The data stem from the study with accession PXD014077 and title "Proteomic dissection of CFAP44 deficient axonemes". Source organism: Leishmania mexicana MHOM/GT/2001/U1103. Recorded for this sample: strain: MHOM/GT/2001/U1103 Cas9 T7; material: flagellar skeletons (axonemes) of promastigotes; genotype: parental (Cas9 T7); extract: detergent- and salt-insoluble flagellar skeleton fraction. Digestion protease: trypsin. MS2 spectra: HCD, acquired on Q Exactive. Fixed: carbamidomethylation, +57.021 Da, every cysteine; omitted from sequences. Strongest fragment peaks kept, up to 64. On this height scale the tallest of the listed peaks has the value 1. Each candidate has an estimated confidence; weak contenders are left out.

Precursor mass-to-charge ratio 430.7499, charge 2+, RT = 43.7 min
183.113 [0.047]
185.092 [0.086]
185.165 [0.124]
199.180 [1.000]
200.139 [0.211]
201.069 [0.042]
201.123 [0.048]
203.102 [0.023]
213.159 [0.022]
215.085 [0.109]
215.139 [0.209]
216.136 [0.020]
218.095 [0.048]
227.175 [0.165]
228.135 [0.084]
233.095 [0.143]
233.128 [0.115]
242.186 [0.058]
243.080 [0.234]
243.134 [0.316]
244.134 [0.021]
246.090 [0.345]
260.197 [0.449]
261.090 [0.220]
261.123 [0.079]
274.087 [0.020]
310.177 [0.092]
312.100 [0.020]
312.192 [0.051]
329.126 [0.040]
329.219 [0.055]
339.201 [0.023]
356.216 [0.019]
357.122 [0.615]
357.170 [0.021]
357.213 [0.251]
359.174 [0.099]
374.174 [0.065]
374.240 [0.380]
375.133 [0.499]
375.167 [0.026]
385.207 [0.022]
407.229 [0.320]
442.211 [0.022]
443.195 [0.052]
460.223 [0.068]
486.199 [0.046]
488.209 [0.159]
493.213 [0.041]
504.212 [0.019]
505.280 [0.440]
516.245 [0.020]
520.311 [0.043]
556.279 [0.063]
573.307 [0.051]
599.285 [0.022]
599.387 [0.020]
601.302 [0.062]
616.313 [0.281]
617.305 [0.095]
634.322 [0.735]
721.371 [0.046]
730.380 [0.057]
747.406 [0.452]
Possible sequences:
* LLEMNLK (confidence 99%)
Modified residues: none | Error: +1.8 ppm | Explained intensity: 78% | Cleavages seen: 5 of 6 | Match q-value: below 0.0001 | Protein: Clathrin heavy chain (LMXM_36_1630, E9AST4) | Species: Leishmania mexicana | Order not shown by the fragments: L6-K7
Matched peaks: 199.180 = a2 | 634.322 = y5 | 357.122 = int(EMN-H2O) | 375.133 = int(EMN) | 747.406 = y6 | 260.197 = y2 | 505.280 = y4 | 374.240 = y3 | 246.090 = int(MN) | 243.134 = int(LE) | 616.313 = y5-H2O | 357.213 = y3-NH3 | 243.080 = int(EM-H2O) | 261.090 = int(EM) | 200.139 = int(NL-CO) | 215.139 = int(LE-CO) | 227.175 = b2 | 233.095 = int(EM-CO) | 359.174 = int(MNL) | 228.135 = int(NL) | 374.174 = int(LEM) | 601.302 = b5 | 242.186 = y2-H2O | 730.380 = y6-NH3 | 573.307 = a5 | 218.095 = int(MN-CO) | 356.216 = b3